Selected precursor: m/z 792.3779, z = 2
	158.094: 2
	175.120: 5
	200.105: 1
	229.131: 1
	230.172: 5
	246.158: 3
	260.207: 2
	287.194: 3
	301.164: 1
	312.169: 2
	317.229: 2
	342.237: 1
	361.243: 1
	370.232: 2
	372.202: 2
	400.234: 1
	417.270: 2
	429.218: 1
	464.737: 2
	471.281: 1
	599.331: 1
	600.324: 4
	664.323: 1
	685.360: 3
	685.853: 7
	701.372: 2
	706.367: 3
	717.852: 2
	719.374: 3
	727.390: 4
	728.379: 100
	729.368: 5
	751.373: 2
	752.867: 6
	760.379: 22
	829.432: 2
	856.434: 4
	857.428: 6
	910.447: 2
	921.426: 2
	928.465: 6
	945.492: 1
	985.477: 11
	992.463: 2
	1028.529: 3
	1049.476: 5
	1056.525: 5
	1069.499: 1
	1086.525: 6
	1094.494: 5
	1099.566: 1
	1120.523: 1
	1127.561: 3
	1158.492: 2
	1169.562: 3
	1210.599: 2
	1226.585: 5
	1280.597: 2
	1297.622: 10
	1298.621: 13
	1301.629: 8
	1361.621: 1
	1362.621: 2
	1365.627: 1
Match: (+229.16)-GM(+15.99)TEEQAQAM(+15.99)AR
ID confidence: strong, 90%
Next best: none
Elemental formula: C59[13C]4H107N18[15N]O24S2
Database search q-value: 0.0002
Source protein: Putative aminopeptidase (Dhaf_2391, B8FTI6)
Taxon: Desulfitobacterium hafniense
Order not fixed by the main ion series: M2-T3, E5-Q6, A9-M10
Peak labels: y1-17 158.094, y1 175.120, y2-17 229.131, whole tag 230.172, y2 246.158, b1 287.194, b2-64 370.232, y4-64 400.234, b3-64 471.281, y6-64 599.331, b4-64 600.324, b4 664.323, y7-64 727.390, b5-64 729.368, p-64^2 760.379, y8-64 856.434, b6-64 857.428, b6 921.426, b7-64 928.465, y9-64 985.477, b7 992.463, y9 1049.476, b8-64 1056.525, y10-64 1086.525, b8 1120.523, b9-64 1127.561

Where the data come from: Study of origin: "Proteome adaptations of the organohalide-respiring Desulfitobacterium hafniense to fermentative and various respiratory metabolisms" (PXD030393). The biological material was derived from Desulfitobacterium hafniense DCB-2. Sample conditions: strain: DCB-2; material: cells; extract: OFF-Gel peptide fraction; fraction: 02. Enzyme used for proteolysis: trypsin. How were the spectra acquired? On Orbitrap Fusion Lumos, using HCD.